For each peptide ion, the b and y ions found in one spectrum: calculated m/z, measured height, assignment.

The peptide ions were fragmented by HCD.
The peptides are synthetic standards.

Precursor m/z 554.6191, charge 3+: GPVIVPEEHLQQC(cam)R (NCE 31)
155.081;29 "b2" | 175.119;8 "y1" | 254.150;19 "b3" | 367.234;5 "b4" | 421.208;4 "y6²⁺" |
463.208;3 "y3" | 466.302;2 "b5" | 485.730;4 "y7²⁺" | 550.251;2 "y8²⁺" | 591.267;7 "y4" |
598.777;100 "y9²⁺" | 648.312;30 "y10²⁺" | 664.354;3 "b12²⁺" | 704.351;7 "y5" | 704.854;12 "y11²⁺" |
744.369;3 "b13²⁺" | 754.388;7 "y12²⁺" | 841.410;4 "y6" | 970.452;4 "y7" | 1196.548;9 "y9"

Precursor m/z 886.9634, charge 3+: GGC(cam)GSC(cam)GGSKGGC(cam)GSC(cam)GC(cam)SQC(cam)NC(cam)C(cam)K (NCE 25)
147.113;4 "y1" | 275.081;28 "b3" | 307.143;16 "y2" | 332.102;8 "b4" | 419.134;18 "b5" |
467.174;16 "y3" | 558.688;10 "y8²⁺" | 581.217;20 "y4" | 667.214;21 "y10²⁺" | 710.730;13 "y11²⁺" |
741.248;28 "y5" | 847.767;10 "y14²⁺" | 852.276;8 "b18²⁺" | 869.306;17 "y6" | 876.278;9 "y15²⁺" |
908.335;12 "b10" | 940.325;17 "y16²⁺" | 956.338;34 "y7" | 983.841;11 "y17²⁺" | 1012.352;24 "y18²⁺" |
1040.863;94 "y19²⁺" | 1116.369;15 "y8" | 1120.878;88 "y20²⁺" | 1164.394;41 "y21²⁺" | 1173.390;26 "y9" |
1176.873;7 "b23²⁺" | 1192.905;100 "y22²⁺" | 1333.421;15 "y10"

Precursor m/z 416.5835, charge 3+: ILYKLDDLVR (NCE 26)
175.119;7 "y1" | 227.175;10 "b2" | 274.187;6 "y2" | 373.726;1 "b6²⁺" | 387.271;11 "y3" |
429.756;54 "y7²⁺" | 502.298;16 "y4" | 511.287;76 "y8²⁺" | 518.334;5 "b4" | 567.830;59 "y9²⁺" |
617.325;33 "y5" | 631.418;1 "b5" | 730.409;100 "y6" | 858.504;26 "y7" | 861.472;1 "b7" |
1021.568;3 "y8"

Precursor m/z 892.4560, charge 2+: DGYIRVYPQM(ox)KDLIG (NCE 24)
336.119;3 "b3" | 545.329;3 "y5" | 605.304;7 "b5" | 684.342;5 "b11²⁺" | 704.373;11 "b6" |
724.900;3 "y12²⁺" | 741.856;53 "b12²⁺" | 798.398;74 "b13²⁺" | 806.432;3 "y13²⁺" | 834.943;30 "y14²⁺" |
854.940;56 "b14²⁺" | 867.436;100 "b7" | 917.476;25 "y8" | 1080.539;4 "y9" | 1092.547;9 "b9" |
1239.583;15 "b10" | 1367.678;4 "b11"

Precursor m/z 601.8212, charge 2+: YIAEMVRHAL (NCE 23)
132.102;7 "y1" | 203.139;6 "y2" | 277.155;32 "b2" | 340.198;8 "y3" | 348.192;14 "b3" |
463.747;42 "y8²⁺" | 477.234;7 "b4" | 496.299;11 "y4" | 500.755;17 "b8²⁺" | 520.289;13 "y9²⁺" |
536.274;57 "b9²⁺" | 595.367;13 "y5" | 726.408;21 "y6" | 855.451;21 "y7" | 863.444;11 "b7" |
926.488;100 "y8" | 1000.503;6 "b8"

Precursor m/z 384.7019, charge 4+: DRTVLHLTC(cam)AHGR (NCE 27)
175.119;32 "y1" | 185.103;14 "y3²⁺" | 220.622;4 "y4²⁺" | 232.140;45 "y2" | 300.637;18 "y5²⁺" |
317.824;61 "y8³⁺" | 351.161;45 "y6²⁺" | 355.519;8 "y9³⁺" | 361.701;33 "b6²⁺" | 369.199;45 "y3" |
373.183;15 "b3" | 407.703;42 "y7²⁺" | 418.243;8 "b7²⁺" | 422.224;5 "y11³⁺" | 440.236;31 "y4" |
468.767;16 "b8²⁺" | 472.251;57 "b4" | 476.233;49 "y8²⁺" | 532.775;8 "y9²⁺" | 548.782;18 "b9²⁺" |
584.301;6 "b10²⁺" | 585.336;100 "b5" | 600.267;31 "y5" | 701.315;36 "y6" | 722.394;12 "b6" |
814.399;11 "y7"

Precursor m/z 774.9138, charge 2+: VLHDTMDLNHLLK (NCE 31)
147.113;6 "y1" | 213.160;2 "b2" | 260.197;14 "y2" | 350.219;30 "b3" | 373.281;8 "y3" |
465.246;11 "b4" | 510.340;9 "y4" | 520.247;1 "b9²⁺" | 566.293;6 "b5" | 588.777;33 "b10²⁺" |
600.308;2 "y10²⁺" | 624.383;6 "y5" | 645.319;14 "b11²⁺" | 668.838;100 "y11²⁺" | 697.334;3 "b6" |
701.861;6 "b12²⁺" | 725.380;15 "y12²⁺" | 737.467;11 "y6" | 812.361;7 "b7" | 852.494;10 "y7" |
925.445;4 "b8" | 983.534;11 "y8" | 1039.488;20 "b9" | 1084.582;27 "y9" | 1176.547;5 "b10" |
1199.609;40 "y10" | 1289.631;2 "b11" | 1336.668;12 "y11"

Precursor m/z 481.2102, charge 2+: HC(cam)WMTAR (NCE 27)
175.119;7 "y1" | 246.156;1 "y2" | 298.097;40 "b2" | 347.204;4 "y3" | 412.681;7 "y6²⁺" |
478.244;17 "y4" | 484.176;4 "b3" | 615.217;3 "b4" | 664.324;77 "y5" | 716.264;1 "b5" |
787.301;1 "b6" | 824.354;100 "y6"

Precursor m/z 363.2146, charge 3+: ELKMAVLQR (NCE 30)
175.119;39 "y1" | 208.634;4 "y3²⁺" | 303.178;51 "y2" | 371.229;1 "b3" | 416.262;100 "y3" |
423.255;1 "y7²⁺" | 502.269;3 "b4" | 515.330;15 "y4" | 573.307;9 "b5" | 586.367;9 "y5" |
672.375;2 "b6"

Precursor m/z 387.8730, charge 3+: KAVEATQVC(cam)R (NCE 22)
175.119;10 "y1" | 217.613;6 "y3²⁺" | 281.642;7 "y4²⁺" | 299.208;4 "b3" | 300.671;7 "b6²⁺" |
332.166;7 "y5²⁺" | 335.150;43 "y2" | 364.701;1 "b7²⁺" | 428.250;24 "b4" | 434.218;100 "y3" |
499.287;49 "b5" | 562.277;54 "y4" | 600.335;17 "b6" | 663.324;5 "y5" | 728.394;14 "b7"

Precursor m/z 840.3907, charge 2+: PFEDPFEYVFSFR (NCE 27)
175.119;4 "y1" | 245.128;29 "b2" | 322.187;2 "y2" | 374.171;20 "b3" | 409.219;5 "y3" |
489.198;46 "b4" | 556.288;11 "y4" | 586.251;1 "b5" | 596.295;5 "y9²⁺" | 653.809;2 "y10²⁺" |
655.356;8 "y5" | 733.319;2 "b6" | 791.864;1 "y12²⁺" | 818.420;17 "y6" | 862.362;3 "b7" |
947.462;10 "y7" | 1025.425;2 "b8" | 1094.531;8 "y8" | 1124.494;2 "b9" | 1191.583;100 "y9" |
1306.610;27 "y10" | 1435.653;32 "y11" | 1582.721;12 "y12"

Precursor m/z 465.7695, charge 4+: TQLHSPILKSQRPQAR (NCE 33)
175.119;28 "y1" | 230.114;56 "b2" | 314.188;4 "y5²⁺" | 324.190;9 "y8³⁺" | 378.217;7 "y6²⁺" |
421.733;94 "y7²⁺" | 431.930;11 "y11³⁺" | 460.941;23 "y12³⁺" | 471.267;8 "y4" | 480.257;7 "b4" |
485.781;84 "y8²⁺" | 506.627;67 "y13³⁺" | 542.323;75 "y9²⁺" | 544.322;50 "y14³⁺" | 567.289;15 "b5" |
598.865;7 "y10²⁺" | 617.351;29 "b11²⁺" | 647.391;99 "y11²⁺" | 690.907;100 "y12²⁺" | 759.437;11 "y13²⁺" |
777.425;13 "b7"

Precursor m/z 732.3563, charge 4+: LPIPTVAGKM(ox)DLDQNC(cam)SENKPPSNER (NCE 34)
175.119;10 "y1" | 211.144;6 "b2" | 301.648;2 "y5²⁺" | 304.162;1 "y2" | 350.175;24 "y6²⁺" |
414.222;2 "y7²⁺" | 418.204;2 "y3" | 471.244;2 "y8²⁺" | 505.237;2 "y4" | 579.281;2 "y10²⁺" |
602.289;22 "y5" | 659.296;4 "y11²⁺" | 699.342;100 "y6" | 716.318;6 "y12²⁺" | 769.343;5 "y20³⁺" |
780.347;6 "y13²⁺" | 802.366;3 "y21³⁺" | 808.063;3 "b22³⁺" | 827.437;5 "y7" | 837.860;4 "y14²⁺" |
868.399;4 "y23³⁺" | 885.432;2 "b16²⁺" | 894.402;7 "y15²⁺" | 941.480;6 "y8" | 951.916;3 "y16²⁺" |
1070.522;2 "y9" | 1117.992;2 "y19²⁺" | 1153.510;3 "y20²⁺" | 1157.555;4 "y10"

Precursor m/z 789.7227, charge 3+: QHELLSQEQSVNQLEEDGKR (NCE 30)
175.119;33 "y1" | 198.087;14 "b3²⁺" | 266.125;25 "b2" | 360.235;34 "y3" | 395.167;32 "b3" |
475.262;18 "y4" | 544.770;27 "y9²⁺" | 604.305;69 "y5" | 621.336;21 "b5" | 637.820;16 "y11²⁺" |
701.850;12 "y12²⁺" | 708.367;16 "b6" | 733.348;100 "y6" | 761.368;15 "b13²⁺" | 766.371;15 "y13²⁺" |
830.400;13 "y14²⁺" | 846.432;75 "y7" | 873.916;82 "y15²⁺" | 930.458;61 "y16²⁺" | 965.469;16 "b8" |
974.490;34 "y8" | 987.000;30 "y17²⁺" | 1051.522;37 "y18²⁺" | 1088.533;94 "y9" | 1187.601;22 "y10" |
1274.634;38 "y11"